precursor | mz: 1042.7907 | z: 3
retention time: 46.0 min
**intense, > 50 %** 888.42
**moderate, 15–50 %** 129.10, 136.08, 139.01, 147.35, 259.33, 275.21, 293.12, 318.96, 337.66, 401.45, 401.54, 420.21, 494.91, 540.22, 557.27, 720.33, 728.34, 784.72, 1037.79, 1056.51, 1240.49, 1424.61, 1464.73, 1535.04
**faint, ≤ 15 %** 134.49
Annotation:
m/z 888.42: y(8)+
m/z 1240.49: b(11)+
m/z 557.27: y(5)+
m/z 720.33: y(6)+
m/z 728.34: b(7)+
m/z 1424.61: b(13)+
m/z 420.21: y(4)+
m/z 129.10: y(1)-H2O+
m/z 136.08: imm Y
Candidates: {"AFEHTAAYDSM(ox)IANYFGSM(ox)VPAYHGESK": "highly likely"}
Precursor mass error: -1.0 ppm | Intensity explained: 49% | Bond coverage: 7 of 27 | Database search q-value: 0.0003

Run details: Source species: Escherichia coli. The study develops a neural network (xiRT) to predict chromatographic retention times of crosslinked peptides and uses them to rescore crosslink identifications. Data come from a DSS-crosslinked E. coli lysate separated by SEC, SCX, hSAX and reversed-phase chromatography, and from a crosslinked Fanconi anaemia monoubiquitin ligase complex separated by SCX and reversed phase. Recorded for this sample: material: Fanconi anaemia monoubiquitin ligase complex; extract: SCX fractionation; fraction: SCX 25 to 28. Proteolysis: trypsin. Data acquired on Q Exactive.